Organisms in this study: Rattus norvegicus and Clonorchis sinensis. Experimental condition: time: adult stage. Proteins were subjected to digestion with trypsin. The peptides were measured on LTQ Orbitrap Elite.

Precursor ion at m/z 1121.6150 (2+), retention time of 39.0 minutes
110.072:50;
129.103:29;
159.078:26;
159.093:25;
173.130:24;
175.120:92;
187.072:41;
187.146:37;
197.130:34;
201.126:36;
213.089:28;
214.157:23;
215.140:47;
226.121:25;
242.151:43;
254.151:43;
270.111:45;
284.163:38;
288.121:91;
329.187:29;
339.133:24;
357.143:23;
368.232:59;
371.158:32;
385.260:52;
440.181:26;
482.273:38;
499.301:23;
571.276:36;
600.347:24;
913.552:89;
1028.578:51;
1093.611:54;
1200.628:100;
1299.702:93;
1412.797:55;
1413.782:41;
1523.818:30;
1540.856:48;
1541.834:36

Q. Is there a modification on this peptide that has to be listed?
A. No, nothing to report.

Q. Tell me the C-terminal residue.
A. R, arginine.

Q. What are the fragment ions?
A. y1 at 175.120, y3 at 385.260, y4 at 499.301, y5 at 600.347, y8 at 913.552, y9 at 1028.578, y11 at 1200.628, y12 at 1299.702, y13 at 1412.797, y14 at 1540.856, b2 at 215.140, y3-NH3 at 368.232, y4-NH3 at 482.273, y14-NH3 at 1523.818, b2-H2O at 197.130, b3-H2O at 254.151, b6-H2O at 571.276, a2 at 187.146, internal TG at 159.078, internal SI-CO at 173.130, internal GE at 187.072, internal SI at 201.126, internal IQ-CO at 214.157, internal IQ at 242.151, internal TGE-H2O at 270.111, internal TGE at 288.121

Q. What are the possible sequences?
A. LTGETSIQIVGDDLTVTNPIR
Match probability: 0.99

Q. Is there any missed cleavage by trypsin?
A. No missed sites.